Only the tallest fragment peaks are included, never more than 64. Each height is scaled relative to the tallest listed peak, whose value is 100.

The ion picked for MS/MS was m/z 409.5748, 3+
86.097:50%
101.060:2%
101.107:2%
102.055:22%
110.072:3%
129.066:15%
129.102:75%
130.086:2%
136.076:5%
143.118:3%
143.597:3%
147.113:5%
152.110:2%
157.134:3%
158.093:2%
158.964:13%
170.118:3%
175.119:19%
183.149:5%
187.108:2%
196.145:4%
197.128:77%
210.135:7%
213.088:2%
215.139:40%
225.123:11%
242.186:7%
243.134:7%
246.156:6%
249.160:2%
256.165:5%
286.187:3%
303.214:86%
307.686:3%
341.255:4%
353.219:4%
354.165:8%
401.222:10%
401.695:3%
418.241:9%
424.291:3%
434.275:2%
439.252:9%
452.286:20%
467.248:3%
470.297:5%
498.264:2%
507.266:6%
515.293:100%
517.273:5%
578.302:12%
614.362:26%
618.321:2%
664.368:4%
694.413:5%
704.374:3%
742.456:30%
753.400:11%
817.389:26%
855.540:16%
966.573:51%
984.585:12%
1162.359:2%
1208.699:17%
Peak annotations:
175.119  y1
303.214  y2
152.110  y2^2
418.241  y3
515.293  y4
614.362  y5
307.686  y5^2
742.456  y6
855.540  y7
984.585  y8
243.134  b2
158.093  y1-NH3
286.187  y2-NH3
143.597  y2-NH3^2
498.264  y4-NH3
966.573  y8-H2O
225.123  b2-H2O
354.165  b3-H2O
467.248  b4-H2O
694.413  b6-H2O
102.055  a1
215.139  a2
197.128  internal-VP
213.088  internal-PD
242.186  internal-IK
341.255  internal-IKV
470.297  internal-EIKV
86.097  Imm-L/I
101.107  Imm-K
Shortlist:
* EIEIKVPDKR (0.99)
Modified residues: none
Elemental formula: C54H95N15O17
Explained intensity: 67%
Source protein: AAA family ATPase, CDC48 subfamily protein (cdc48-6, A0A060HU21)
Taxon: Nitrososphaera viennensis
Observed mass: 1225.703 Da
Residues the ladder does not order: E1-I2

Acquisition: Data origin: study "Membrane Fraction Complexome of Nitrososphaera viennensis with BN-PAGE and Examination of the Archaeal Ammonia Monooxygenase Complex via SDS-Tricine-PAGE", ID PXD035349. Organism: Nitrososphaera viennensis EN76. Conditions of this sample: strain: EN76; material: membrane fraction; medium: freshwater medium with ammonium chloride and pyruvate; setting: continuous bioreactor culture; extract: n-dodecyl-beta-D-maltoside solubilised membrane proteins, gel bands. The proteins were cleaved with trypsin. Acquired on Q Exactive HF. Processing: isotope clusters collapsed and converted to charge 1; other peaks left as measured.